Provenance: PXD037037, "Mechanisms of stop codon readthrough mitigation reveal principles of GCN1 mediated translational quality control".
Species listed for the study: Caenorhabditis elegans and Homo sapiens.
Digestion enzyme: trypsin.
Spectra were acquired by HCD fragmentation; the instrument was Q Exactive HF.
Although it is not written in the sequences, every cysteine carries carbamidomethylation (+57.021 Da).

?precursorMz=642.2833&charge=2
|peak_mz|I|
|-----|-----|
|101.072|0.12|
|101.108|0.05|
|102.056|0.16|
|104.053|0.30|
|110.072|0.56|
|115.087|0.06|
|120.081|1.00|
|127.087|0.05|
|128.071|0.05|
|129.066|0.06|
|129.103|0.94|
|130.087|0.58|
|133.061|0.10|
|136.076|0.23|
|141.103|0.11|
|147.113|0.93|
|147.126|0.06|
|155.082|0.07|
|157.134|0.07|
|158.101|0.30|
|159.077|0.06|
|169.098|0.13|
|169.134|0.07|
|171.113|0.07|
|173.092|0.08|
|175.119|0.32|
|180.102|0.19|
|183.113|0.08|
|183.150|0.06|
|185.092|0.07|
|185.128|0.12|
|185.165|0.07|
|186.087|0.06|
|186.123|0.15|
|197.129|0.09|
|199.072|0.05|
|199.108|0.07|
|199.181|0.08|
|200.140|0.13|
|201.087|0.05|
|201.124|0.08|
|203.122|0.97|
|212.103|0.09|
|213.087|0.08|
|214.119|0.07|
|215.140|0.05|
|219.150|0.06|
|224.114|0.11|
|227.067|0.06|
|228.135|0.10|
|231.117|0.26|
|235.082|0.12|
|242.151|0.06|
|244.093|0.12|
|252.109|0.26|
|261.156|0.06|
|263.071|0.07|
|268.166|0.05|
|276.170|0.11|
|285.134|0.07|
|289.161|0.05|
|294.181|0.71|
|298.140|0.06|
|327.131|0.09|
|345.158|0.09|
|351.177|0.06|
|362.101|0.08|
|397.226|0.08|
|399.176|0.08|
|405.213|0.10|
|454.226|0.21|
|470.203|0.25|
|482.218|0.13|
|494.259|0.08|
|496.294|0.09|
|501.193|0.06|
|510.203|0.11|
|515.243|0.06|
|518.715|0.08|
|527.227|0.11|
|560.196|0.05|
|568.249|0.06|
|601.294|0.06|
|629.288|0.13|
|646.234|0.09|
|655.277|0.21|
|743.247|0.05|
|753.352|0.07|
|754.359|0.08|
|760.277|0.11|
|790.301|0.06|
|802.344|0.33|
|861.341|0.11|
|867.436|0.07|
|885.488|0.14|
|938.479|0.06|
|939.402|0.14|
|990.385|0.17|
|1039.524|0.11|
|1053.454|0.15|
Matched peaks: no ion series assigned
Call: no peptide assigned
Measured neutral mass: 1282.552 Da